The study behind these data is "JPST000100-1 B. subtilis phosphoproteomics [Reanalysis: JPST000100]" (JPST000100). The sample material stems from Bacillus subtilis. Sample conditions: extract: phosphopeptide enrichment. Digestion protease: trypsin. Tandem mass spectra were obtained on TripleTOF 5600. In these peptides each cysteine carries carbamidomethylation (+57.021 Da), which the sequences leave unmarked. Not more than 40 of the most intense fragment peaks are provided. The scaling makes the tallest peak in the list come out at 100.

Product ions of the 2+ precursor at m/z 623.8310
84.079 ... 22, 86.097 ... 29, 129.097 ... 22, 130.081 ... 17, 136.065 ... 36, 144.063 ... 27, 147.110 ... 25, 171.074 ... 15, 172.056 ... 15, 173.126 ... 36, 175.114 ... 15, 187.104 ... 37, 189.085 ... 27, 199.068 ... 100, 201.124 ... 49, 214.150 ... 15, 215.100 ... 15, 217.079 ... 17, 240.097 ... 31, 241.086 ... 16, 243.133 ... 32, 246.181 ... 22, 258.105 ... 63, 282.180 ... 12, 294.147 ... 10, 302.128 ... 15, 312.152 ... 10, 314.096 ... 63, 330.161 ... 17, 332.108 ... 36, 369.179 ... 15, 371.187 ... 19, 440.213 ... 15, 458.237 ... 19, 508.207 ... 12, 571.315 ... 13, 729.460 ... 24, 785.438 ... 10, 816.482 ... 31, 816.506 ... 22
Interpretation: DTDVSIEQIVK - 99%
Modified residues: none; Molecular formula: C53H91N13O21; Theoretical neutral mass: 1245.6452 Da; Precursor mass error: +1.8 ppm; Bond coverage: 5 of 10; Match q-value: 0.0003; Source protein: Chemotaxis protein CheW (cheW, P39802); Protein positions: 118-128; Species: Bacillus subtilis; Observed mass: 1245.647 Da
Peak identities: 86.097 [imm. L/I], 189.085 [a2], 199.068 [b2-H2O], 217.079 [b2], 246.181 [y2], 314.096 [b3-H2O], 332.108 [b3], 729.460 [y6], 816.482 [y7]